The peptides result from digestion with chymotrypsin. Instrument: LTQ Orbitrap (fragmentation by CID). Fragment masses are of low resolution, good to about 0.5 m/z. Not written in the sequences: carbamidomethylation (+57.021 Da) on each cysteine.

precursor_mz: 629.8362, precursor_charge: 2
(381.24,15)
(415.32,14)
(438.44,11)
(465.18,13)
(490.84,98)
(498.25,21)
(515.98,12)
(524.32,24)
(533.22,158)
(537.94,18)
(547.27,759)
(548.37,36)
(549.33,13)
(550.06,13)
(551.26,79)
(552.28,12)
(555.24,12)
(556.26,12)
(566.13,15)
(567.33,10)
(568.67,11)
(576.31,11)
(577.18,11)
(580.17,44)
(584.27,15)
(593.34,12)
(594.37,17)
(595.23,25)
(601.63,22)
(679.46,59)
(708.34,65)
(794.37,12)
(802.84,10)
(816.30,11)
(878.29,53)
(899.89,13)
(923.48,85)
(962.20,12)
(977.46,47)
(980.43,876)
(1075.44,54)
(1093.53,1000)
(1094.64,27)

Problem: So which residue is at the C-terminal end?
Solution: Phenylalanine, written F.

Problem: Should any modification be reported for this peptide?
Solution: No reportable modification.

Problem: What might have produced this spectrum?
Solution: LPAVGIQDEGIF (prob. 0.99)

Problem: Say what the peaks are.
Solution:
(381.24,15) ?
(415.32,14) ?
(438.44,11) ?
(465.18,13) ?
(490.84,98) ?
(498.25,21) ?
(515.98,12) ?
(524.32,24) ?
(533.22,158) b6-18
(537.94,18) ?
(547.27,759) ?
(548.37,36) ?
(549.33,13) ?
(550.06,13) ?
(551.26,79) b6
(552.28,12) b6 13C
(555.24,12) ?
(556.26,12) ?
(566.13,15) ?
(567.33,10) ?
(568.67,11) ?
(576.31,11) ?
(577.18,11) ?
(580.17,44) y5
(584.27,15) ?
(593.34,12) ?
(594.37,17) ?
(595.23,25) ?
(601.63,22) ?
(679.46,59) b7
(708.34,65) y6
(794.37,12) ?
(802.84,10) ?
(816.30,11) ?
(878.29,53) y8
(899.89,13) ?
(923.48,85) b9
(962.20,12) ?
(977.46,47) y9
(980.43,876) b10
(1075.44,54) b11-18
(1093.53,1000) b11
(1094.64,27) b11 13C

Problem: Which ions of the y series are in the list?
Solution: y5, y6, y8 and y9.

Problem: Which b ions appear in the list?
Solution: b6, b7, b9, b10 and b11.

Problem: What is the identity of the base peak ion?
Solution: Peak at m/z 1093.53, assigned b11: the first 11 residues (LPAVGIQDEGI), charge 1+.

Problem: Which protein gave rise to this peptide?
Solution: Advanced glycosylation end product-specific receptor (AGER, Q15109), residues 86 to 97.